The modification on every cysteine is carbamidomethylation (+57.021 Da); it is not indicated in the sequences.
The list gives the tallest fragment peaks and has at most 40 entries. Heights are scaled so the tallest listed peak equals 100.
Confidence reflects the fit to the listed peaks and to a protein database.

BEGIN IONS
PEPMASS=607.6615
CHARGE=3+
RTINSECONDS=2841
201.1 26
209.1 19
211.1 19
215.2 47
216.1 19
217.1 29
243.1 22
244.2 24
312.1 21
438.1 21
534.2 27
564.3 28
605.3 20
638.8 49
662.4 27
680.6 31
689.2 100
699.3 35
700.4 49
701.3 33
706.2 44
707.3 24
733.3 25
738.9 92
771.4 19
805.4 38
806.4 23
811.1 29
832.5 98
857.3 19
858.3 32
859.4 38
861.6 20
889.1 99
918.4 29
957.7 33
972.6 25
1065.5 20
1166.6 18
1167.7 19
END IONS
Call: VTDEPLTFLVTASGKDK
Match confidence: very strong, 99%
PTMs: none
Error: +3.3 ppm
Matched intensity: 31%
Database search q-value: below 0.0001
Organism: Bacillus subtilis
Measured neutral mass: 1819.963 Da
Residues the ladder does not order: D3-L6, S13-K17
Peak annotations:
b2: 201.1
y5: 534.2
y6: 605.3
y13++ or y7-NH3: 689.2
y7: 706.2
y7 isotope: 707.3
b15-H2O++: 771.4
y8: 805.4
y8 isotope: 806.4
y15++: 811.1
y16++: 861.6
y9: 918.4
y10: 1065.5
y11: 1166.6

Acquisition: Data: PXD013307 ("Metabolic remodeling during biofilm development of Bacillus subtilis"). Species sampled: Bacillus subtilis subsp. subtilis NCIB 3610 = ATCC 6051 = DSM 10. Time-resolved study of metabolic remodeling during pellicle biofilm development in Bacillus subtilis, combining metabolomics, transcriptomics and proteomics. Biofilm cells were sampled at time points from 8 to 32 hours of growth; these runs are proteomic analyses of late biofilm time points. Conditions of this sample: strain: NCIB 3610; material: pellicle biofilm cells; time: 28 h. Proteins were proteolysed with trypsin. Fragment ions were generated by HCD. Low-resolution MS/MS; allow 0.5 m/z on fragment masses.